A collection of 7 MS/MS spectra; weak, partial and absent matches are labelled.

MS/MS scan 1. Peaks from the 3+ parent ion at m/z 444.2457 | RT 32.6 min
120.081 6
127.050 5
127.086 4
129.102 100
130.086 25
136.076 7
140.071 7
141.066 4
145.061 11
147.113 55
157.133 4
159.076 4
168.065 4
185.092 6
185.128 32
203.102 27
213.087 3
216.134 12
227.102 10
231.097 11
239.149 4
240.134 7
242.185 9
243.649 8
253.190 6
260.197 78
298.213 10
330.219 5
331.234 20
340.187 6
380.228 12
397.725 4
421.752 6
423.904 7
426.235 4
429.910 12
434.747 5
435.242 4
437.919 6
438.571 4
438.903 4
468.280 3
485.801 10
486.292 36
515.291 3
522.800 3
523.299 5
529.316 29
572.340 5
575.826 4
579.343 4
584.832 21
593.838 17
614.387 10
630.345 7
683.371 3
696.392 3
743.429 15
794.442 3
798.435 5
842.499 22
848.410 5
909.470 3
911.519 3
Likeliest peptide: [Carbamyl]-TESKVEKPEIK (prob. 0.90)
Matched intensity: 63%
What each peak is:
- 129.102: y1-H2O
- 130.086: y1-NH3
- 145.061: b1
- 147.113: y1
- 216.134: SK internal
- 227.102: PE internal
- 242.185: y2-H2O
- 243.649: y4++
- 260.197: y2
- 340.187: PEI internal
- 421.752: y7++
- 438.571: precursor-NH3+++
- 438.903: precursor-NH3+++ isotope
- 468.280: y4-H2O
- 485.801: y8++
- 486.292: y4
- 529.316: y9++
- 584.832: y10-H2O++
- 593.838: y10++
- 614.387: y5
- 743.429: y6
- 842.499: y7

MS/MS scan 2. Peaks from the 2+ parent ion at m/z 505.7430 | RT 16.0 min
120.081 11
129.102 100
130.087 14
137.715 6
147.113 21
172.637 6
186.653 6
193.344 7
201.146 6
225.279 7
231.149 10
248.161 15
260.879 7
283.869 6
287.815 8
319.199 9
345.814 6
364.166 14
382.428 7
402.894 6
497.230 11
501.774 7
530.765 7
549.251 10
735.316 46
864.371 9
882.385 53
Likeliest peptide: KFADDDATK (prob. 0.99)
Matched intensity: 72%
Cleavage: one end was not made by the enzyme
What each peak is:
- 120.081: Imm-F
- 129.102: y1-H2O
- 130.087: y1-NH3
- 147.113: y1
- 248.161: y2
- 319.199: y3
- 497.230: precursor-NH3++
- 549.251: y5
- 735.316: y7
- 864.371: b8
- 882.385: y8

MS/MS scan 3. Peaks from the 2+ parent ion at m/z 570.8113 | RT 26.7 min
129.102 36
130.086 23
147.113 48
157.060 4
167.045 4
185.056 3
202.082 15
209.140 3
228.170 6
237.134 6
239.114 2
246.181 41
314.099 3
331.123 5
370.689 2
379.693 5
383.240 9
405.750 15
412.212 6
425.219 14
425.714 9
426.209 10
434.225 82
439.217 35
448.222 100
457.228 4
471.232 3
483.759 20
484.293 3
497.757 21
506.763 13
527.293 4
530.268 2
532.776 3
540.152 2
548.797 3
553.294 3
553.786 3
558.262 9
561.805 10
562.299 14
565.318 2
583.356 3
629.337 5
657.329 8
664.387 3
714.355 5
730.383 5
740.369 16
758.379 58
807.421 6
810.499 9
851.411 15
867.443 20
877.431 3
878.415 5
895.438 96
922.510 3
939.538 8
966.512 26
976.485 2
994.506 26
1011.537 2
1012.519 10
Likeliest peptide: SNEARVTHVK (prob. 0.99)
Matched intensity: 76%
Cleavage: one end was not made by the enzyme
What each peak is:
- 129.102: y1-H2O
- 130.086: y1-NH3
- 147.113: y1
- 185.056: b2-NH3
- 202.082: b2
- 209.140: HV-CO internal
- 228.170: y2-H2O
- 237.134: HV internal
- 239.114: TH internal
- 246.181: y2
- 314.099: b3-NH3
- 331.123: b3
- 370.689: b7-H2O++
- 379.693: b7++
- 383.240: y3
- 405.750: y7++
- 439.217: b8-H2O++
- 448.222: b8++
- 471.232: NEAR internal
- 497.757: b9++
- 527.293: y9++
- 530.268: a5
- 558.262: b5
- 561.805: precursor-H2O++
- 562.299: precursor-NH3++
- 583.356: y5
- 629.337: a6
- 657.329: b6
- 730.383: a7
- 740.369: b7-H2O
- 758.379: b7
- 810.499: y7
- 867.443: a8
- 877.431: b8-H2O
- 878.415: b8-NH3
- 895.438: b8
- 922.510: y8-NH3
- 939.538: y8
- 966.512: a9
- 994.506: b9

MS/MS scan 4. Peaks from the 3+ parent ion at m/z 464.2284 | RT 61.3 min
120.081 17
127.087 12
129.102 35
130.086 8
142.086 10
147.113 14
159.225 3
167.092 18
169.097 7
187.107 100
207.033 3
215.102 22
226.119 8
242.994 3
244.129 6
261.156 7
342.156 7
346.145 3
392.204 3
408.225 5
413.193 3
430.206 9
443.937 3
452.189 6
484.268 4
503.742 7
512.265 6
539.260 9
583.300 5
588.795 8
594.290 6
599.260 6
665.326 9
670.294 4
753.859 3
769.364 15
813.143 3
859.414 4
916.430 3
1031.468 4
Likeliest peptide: DVVAFH[Carbamidomethyl]AADFNK (prob. 0.90)
Matched intensity: 71%
What each peak is:
- 120.081: Imm-F
- 129.102: y1-H2O
- 130.086: y1-NH3
- 147.113: y1
- 187.107: a2
- 215.102: b2
- 244.129: y2-NH3
- 261.156: y2
- 342.156: FH[Carbamidomethyl] internal
- 408.225: y3
- 413.193: AFH[Carbamidomethyl] internal
- 430.206: y7++
- 452.189: H[Carbamidomethyl]AAD internal
- 503.742: y8++
- 512.265: VAFH[Carbamidomethyl] internal
- 539.260: y9++
- 588.795: y10++
- 594.290: y5
- 665.326: y6
- 859.414: y7

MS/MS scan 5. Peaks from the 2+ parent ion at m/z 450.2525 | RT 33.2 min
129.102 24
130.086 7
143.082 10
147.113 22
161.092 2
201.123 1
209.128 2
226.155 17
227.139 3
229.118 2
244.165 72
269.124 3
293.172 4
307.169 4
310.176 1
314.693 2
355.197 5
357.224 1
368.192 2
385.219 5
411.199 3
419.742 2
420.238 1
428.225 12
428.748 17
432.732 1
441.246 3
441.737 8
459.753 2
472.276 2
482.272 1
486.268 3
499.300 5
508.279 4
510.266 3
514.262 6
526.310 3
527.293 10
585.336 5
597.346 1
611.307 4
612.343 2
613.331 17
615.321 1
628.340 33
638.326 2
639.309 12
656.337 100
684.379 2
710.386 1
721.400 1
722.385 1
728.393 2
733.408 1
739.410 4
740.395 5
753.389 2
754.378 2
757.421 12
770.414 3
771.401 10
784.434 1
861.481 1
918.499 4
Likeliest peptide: [Carbamyl]-VERVEPK (prob. 0.90)
Matched intensity: 78%
What each peak is:
- 129.102: y1-H2O
- 130.086: y1-NH3
- 143.082: b1
- 147.113: y1
- 201.123: VE-CO internal
- 226.155: y2-H2O
- 227.139: y2-NH3
- 229.118: VE internal
- 244.165: y2
- 314.693: y5++
- 355.197: y3-H2O
- 368.192: b6-H2O++
- 385.219: ERV internal
- 411.199: b3-NH3
- 428.225: b3
- 441.246: precursor-H2O++
- 441.737: precursor-NH3++
- 472.276: y4
- 482.272: RVEP internal
- 499.300: a4
- 510.266: b4-NH3
- 514.262: ERVE internal
- 527.293: b4
- 628.340: a5
- 638.326: b5-H2O
- 639.309: b5-NH3
- 656.337: b5
- 739.410: y6-H2O
- 740.395: y6-NH3
- 753.389: b6
- 757.421: y6

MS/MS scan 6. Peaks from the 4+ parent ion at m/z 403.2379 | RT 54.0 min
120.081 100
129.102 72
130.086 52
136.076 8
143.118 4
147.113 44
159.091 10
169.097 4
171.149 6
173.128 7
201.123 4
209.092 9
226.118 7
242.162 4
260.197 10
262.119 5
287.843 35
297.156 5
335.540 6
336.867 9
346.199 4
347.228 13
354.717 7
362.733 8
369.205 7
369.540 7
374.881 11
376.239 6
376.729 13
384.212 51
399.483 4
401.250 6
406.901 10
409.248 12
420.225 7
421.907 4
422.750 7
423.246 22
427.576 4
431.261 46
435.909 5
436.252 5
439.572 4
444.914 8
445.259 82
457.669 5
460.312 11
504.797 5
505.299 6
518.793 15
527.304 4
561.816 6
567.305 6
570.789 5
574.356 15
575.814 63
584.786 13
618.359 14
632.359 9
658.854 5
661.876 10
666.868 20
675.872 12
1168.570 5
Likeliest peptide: GLRRPATHFNLSLK (prob. 0.99)
Matched intensity: 64%
Cleavage: one end was not made by the enzyme
What each peak is:
- 120.081: Imm-F
- 129.102: y1-H2O
- 130.086: y1-NH3
- 143.118: a2
- 147.113: y1
- 169.097: PA internal
- 173.128: LS-CO internal
- 201.123: LS internal
- 242.162: b4++
- 260.197: y2
- 262.119: FN internal
- 346.199: b9+++
- 347.228: y3
- 376.729: b7++
- 384.212: b10+++
- 421.907: b11+++
- 436.252: b8-H2O++
- 445.259: b8++
- 460.312: y4
- 518.793: b9++
- 567.305: b10-NH3++
- 574.356: y5
- 575.814: b10++
- 632.359: b11++
- 666.868: b12-H2O++
- 675.872: b12++

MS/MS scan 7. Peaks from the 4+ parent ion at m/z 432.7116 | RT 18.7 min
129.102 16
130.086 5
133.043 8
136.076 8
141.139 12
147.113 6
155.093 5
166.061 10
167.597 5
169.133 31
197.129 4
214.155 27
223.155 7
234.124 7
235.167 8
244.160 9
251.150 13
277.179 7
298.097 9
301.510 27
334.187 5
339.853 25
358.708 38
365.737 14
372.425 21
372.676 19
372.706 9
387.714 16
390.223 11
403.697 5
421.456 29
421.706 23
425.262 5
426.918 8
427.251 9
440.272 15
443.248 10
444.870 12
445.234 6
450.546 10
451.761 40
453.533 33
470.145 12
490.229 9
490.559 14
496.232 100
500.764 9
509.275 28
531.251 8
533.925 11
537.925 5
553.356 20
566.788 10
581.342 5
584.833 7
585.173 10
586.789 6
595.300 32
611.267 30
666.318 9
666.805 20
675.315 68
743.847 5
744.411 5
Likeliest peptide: [Carbamidomethyl]-AIHC[Carbamidomethyl]GDDGDRGRITK (prob. 0.50); or AIH[Carbamidomethyl]C[Carbamidomethyl]GDDGDRGRITK (prob. 0.30)
What each peak is for the first candidate:
- 129.102: y1-H2O
- 130.086: y1-NH3
- 133.043: Imm-C(cam)
- 147.113: y1
- 214.155: a2
- 223.155: IH-CO internal
- 244.160: y6+++
- 251.150: IH internal
- 298.097: HC[Carbamidomethyl] internal
- 301.510: y8+++
- 339.853: y9+++
- 365.737: y6++
- 372.425: y13++++
- 372.676: y13++++ isotope
- 443.248: y8-NH3++
- 450.546: y12+++
- 451.761: y8++
- 470.145: HC[Carbamidomethyl]GD internal
- 496.232: y13+++
- 500.764: y9-NH3++
- 509.275: y9++
- 533.925: y14+++
- 566.788: y10++
- 586.789: y11-NH3++
- 595.300: y11++
- 666.805: y12-NH3++
- 675.315: y12++
- 743.847: y13++

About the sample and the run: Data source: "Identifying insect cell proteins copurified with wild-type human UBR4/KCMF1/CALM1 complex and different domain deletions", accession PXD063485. Material from Trichoplusia ni was analysed. Conditions of this sample: strain: High Five cells; material: purified recombinant human UBR4/KCMF1/CALM1 complex with copurified insect proteins; extract: HisTrap affinity and size-exclusion purification. For digestion, trypsin was used. Tandem mass spectra were obtained on Orbitrap Exploris 480 by means of HCD fragmentation.